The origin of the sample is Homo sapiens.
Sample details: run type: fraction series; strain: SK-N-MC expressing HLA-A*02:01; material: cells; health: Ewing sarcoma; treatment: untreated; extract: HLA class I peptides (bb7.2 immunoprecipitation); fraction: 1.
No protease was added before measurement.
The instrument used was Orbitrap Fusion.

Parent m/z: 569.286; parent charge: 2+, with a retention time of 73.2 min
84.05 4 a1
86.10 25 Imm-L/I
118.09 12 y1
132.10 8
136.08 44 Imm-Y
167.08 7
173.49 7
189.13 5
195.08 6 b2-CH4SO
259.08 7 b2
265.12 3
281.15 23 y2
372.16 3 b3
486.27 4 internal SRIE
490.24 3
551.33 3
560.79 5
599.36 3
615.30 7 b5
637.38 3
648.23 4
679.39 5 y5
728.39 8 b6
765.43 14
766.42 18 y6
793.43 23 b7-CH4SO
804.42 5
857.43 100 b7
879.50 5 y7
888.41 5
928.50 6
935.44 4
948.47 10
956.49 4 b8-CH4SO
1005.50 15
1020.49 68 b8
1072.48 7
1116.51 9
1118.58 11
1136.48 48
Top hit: [Gln->pyro-Glu]-QM[Oxidation]ISRIEYV
Reliability: firm
PTMs: cyclisation to pyroglutamate on the N-terminus and oxidation on M2
Elemental formula: C50H80N12O16S
Explained intensity: 66%
Measured neutral mass: 1136.557 Da
Order taken from the database: Q1-M2